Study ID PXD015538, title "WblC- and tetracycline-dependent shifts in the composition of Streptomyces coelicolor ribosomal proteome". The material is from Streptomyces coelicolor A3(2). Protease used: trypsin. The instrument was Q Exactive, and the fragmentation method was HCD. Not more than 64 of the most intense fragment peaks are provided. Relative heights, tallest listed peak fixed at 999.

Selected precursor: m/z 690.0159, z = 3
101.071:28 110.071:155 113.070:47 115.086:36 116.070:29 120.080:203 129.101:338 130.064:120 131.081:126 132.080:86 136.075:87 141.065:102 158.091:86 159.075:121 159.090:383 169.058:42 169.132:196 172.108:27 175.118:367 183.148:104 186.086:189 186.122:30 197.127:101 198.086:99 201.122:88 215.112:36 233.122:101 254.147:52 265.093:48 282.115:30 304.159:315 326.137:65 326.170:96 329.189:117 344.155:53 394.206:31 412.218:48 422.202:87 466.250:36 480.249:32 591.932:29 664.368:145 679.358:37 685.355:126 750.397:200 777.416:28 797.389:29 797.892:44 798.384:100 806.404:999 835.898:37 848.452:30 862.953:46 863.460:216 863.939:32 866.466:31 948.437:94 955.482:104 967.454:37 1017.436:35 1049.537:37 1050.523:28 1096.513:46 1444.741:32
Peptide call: GTGQIPVYRESTDALSAFR
Probability: 90%
Next best: -
Mods: none
Intensity explained: 40%
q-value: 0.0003
Protein match: Acyltransferase (SCO5558, Q9ZBS1)
Residues: 87-105
Residues the ladder does not order: G1-T2, G3-Q4, P6-R9, E10-D13, A14-L15, S16-F18
Ions assigned:
| m/z | ion |
|---|---|
| 806.404 | y(14)(2+) |
| 175.118 | y(1) |
| 120.080 | imm F |
| 664.368 | y(6) |
| 131.081 | a(2) |
| 159.075 | b(2) |
| 955.482 | y(17)(2+) |
| 141.065 | b(2)-H2O |
| 198.086 | b(3)-H2O |
| 136.075 | imm Y |
| 158.091 | y(1)-NH3 |
| 344.155 | b(4) |
| 1096.513 | y(10) |
| 862.953 | y(15)(2+) |
| 797.892 | y(14)-NH3(2+) |
| 480.249 | y(4) |
| 797.389 | y(14)-H2O(2+) |
| 101.071 | imm Q |
Another precursor seems to contribute: MGSGKGSPEWWIANVHPGR/3 at m/z 689.33, with y(3) 329.189, y(4) 466.250, y(6) 679.358, y(7) 750.397, b(10) 1017.436